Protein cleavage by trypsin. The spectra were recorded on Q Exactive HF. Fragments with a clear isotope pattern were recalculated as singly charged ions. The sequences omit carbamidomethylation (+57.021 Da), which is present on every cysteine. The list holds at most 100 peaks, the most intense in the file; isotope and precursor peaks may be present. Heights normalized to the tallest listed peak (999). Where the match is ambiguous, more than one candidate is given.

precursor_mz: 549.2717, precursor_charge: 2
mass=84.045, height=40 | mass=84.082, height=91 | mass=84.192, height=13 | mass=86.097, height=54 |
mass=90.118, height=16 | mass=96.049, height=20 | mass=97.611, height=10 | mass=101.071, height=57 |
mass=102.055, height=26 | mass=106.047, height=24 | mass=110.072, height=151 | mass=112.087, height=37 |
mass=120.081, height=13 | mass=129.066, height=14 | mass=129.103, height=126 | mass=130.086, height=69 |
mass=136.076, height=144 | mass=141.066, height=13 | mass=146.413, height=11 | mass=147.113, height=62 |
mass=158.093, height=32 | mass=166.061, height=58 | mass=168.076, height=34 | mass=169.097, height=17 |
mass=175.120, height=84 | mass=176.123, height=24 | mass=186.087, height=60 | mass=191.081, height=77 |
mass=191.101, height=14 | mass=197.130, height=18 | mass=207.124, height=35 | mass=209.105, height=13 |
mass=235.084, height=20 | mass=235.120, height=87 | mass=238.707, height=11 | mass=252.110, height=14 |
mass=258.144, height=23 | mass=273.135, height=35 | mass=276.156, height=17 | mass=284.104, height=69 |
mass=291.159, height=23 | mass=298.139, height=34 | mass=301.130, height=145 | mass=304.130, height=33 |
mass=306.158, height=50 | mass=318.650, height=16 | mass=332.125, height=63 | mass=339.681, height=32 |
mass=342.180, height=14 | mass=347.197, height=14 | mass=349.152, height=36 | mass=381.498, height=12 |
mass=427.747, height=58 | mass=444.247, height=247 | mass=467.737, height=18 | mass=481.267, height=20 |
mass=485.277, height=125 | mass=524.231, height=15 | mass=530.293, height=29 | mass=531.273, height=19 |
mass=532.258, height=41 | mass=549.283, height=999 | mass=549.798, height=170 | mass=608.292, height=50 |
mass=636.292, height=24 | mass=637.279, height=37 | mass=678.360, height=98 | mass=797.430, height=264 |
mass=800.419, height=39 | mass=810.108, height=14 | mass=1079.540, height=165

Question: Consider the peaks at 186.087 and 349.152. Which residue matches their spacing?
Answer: Spacing 163.065 -> tyrosine (Y), residue mass 163.063.

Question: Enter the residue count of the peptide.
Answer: It contains 10 residues.

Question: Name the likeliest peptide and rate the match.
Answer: QGYAPHPAEK (very strong, 99%)

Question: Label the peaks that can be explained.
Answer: 147.113 is y1 | 276.156 is y2 | 347.197 is y3 | 444.247 is y4 | 291.159 is y5^2+ | 678.360 is y6 | 339.681 is y6^2+ | 186.087 is b2 | 349.152 is b3 | 129.103 is y1-18 | 130.086 is y1-17 | 258.144 is y2-18 | 168.076 is b2-18 | 332.125 is b3-17 | 636.292 is b6-18 | 637.279 is b6-17 | 318.650 is b6-18^2+ | 101.071 is a1 | 158.093 is a2 | 298.139 is int PAE | 306.158 is int APH | 84.045 is Imm-E-18 | 84.082 is Imm-K-17 | 102.055 is Imm-E | 110.072 is Imm-H | 136.076 is Imm-Y

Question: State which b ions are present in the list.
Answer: b2 and b3.